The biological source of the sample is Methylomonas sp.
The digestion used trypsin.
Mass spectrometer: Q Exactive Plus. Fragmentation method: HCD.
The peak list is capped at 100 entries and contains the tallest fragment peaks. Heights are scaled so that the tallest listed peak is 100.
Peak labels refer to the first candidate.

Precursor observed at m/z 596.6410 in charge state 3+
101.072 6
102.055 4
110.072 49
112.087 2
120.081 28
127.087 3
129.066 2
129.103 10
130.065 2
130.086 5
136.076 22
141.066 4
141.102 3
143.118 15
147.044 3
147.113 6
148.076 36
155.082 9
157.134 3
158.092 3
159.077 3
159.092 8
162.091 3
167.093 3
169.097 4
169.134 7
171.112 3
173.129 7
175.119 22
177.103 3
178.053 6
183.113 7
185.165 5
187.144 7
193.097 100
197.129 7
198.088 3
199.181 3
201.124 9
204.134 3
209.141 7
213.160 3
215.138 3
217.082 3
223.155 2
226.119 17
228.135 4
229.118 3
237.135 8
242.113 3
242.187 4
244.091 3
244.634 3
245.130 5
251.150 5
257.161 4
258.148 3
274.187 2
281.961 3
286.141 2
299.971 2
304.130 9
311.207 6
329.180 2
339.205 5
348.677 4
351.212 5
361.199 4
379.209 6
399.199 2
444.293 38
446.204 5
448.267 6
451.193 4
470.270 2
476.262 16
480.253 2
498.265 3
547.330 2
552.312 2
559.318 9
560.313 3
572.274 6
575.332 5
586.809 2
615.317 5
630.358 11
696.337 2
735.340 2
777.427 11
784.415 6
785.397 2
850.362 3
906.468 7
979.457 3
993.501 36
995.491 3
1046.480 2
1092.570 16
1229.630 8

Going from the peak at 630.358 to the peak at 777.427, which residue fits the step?
The gap comes to 147.069. The residue that fits is phenylalanine (F), residue mass 147.068.

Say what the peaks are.
* 175.119 = y1 +R
* 274.187 = y2 +V
* 444.293 = y4 +GL
* 559.318 = y5 +D
* 630.358 = y6 +A
* 777.427 = y7 +F
* 906.468 = y8 +E
* 993.501 = y9 +S
* 1092.570 = y10 +V
* 1229.630 = y11 +H
* 615.317 = y11(2+)
* 784.415 = y15(2+)
* 446.204 = b4
* 348.677 = b6(2+) +LH
* 158.092 = y1-17
* 257.161 = y2-17
* 193.097 = a1
* 101.072 = internal GA-28
* 127.087 = internal PG-28
* 129.066 = internal GA
* 143.118 = internal GL-28
* 155.082 = internal PG
* 171.112 = internal GL
* 185.165 = internal LV-28
* 209.141 = internal HV-28
* 213.160 = internal LV
* 217.082 = internal SE
* 223.155 = internal LH-28
* 226.119 = internal PGA
* 237.135 = internal HV
* 244.091 = internal ADG
* 251.150 = internal LH
* 286.141 = internal DGL
* 339.205 = internal PGAL
* 379.209 = internal GALH
* 476.262 = internal PGALH
* 575.332 = internal PGALHV
* 102.055 = Imm-E
* 110.072 = Imm-H
* 112.087 = Imm-R-17
* 120.081 = Imm-F
* 136.076 = Imm-Y

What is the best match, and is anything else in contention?
[Carbamidomethyl]-YPGALHVSEFADGLVR, high, 90%

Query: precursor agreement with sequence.
Using the theoretical m/z of 596.6407, one obtains an error of +0.5 ppm.